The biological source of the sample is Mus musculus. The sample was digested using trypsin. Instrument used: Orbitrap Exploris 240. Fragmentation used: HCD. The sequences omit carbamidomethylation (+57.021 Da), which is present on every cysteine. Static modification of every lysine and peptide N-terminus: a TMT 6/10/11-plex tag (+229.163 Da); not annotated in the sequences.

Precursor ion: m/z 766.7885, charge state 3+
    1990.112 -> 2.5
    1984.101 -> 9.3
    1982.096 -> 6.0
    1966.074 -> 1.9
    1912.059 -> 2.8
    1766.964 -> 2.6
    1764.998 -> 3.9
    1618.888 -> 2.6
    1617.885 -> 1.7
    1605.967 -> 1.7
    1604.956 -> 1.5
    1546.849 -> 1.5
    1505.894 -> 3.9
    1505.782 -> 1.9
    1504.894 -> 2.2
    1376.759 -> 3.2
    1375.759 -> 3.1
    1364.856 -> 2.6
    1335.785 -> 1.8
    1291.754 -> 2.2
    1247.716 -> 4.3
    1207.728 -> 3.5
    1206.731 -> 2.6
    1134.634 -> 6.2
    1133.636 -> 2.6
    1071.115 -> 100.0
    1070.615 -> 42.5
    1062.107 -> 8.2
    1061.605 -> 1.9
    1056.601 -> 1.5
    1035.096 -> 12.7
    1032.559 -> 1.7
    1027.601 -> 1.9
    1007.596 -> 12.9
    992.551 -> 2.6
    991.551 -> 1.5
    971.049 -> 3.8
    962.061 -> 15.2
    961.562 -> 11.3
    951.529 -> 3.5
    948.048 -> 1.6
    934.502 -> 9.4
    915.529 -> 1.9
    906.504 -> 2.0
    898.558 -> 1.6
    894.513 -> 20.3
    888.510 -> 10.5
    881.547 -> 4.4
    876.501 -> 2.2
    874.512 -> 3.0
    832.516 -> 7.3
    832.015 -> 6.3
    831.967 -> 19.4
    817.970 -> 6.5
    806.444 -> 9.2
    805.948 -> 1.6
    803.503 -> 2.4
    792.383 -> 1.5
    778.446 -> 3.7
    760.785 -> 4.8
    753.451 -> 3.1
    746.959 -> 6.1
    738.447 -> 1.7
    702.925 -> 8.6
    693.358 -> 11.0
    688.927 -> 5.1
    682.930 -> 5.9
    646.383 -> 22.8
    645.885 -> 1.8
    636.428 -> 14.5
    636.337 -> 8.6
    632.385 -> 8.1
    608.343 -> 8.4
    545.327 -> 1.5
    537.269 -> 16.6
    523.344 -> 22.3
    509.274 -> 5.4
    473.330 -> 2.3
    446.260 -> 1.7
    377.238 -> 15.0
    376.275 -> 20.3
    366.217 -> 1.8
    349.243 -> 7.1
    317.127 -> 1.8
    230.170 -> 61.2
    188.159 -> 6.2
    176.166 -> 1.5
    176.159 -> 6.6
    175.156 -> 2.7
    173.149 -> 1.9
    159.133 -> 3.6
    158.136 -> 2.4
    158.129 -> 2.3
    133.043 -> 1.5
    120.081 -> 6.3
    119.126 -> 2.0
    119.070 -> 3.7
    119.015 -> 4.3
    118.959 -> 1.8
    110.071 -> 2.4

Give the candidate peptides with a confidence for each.
- FCVGLQKIEEIFK (0.99)

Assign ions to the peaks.
imm F (120.081), imm C(cam) (133.043), intact tag (230.170), internal CVG (317.127), a1 (349.243), y1 (376.275), b1 (377.238), a2 (509.274), y2 (523.344), b2 (537.269), a3 (608.343), b3 (636.337), y3 (636.428), b7²⁺ (646.383), y7²⁺ (682.930), b4 (693.358), b8²⁺ (702.925), y8-NH3²⁺ (738.447), y8²⁺ (746.959), prec-H2O³⁺ (760.785), a5 (778.446), y9²⁺ (803.503), b5 (806.444), b10²⁺ (831.967), y10²⁺ (832.015), y10²⁺+i (832.516), y5-H2O (876.501), y11²⁺ (881.547), b11²⁺ (888.510), y5 (894.513), a6 (906.504), b6 (934.502), y12²⁺ (961.562), y12²⁺+i (962.061), y6 (1007.596), b7 (1291.754), y7 (1364.856)

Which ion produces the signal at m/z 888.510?
m/z 888.510 is assigned as b11²⁺, that is, the first 11 residues (FCVGLQKIEEI), charge 2+.

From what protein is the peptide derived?
Creatine kinase M-type (Ckm, P07310), residues 253 to 265.

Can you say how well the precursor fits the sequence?
A theoretical m/z of 766.7881 puts the error at +0.5 ppm.

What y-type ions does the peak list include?
y1, y2, y3, y5, y6, y7, y8, y9, y10, y11 and y12.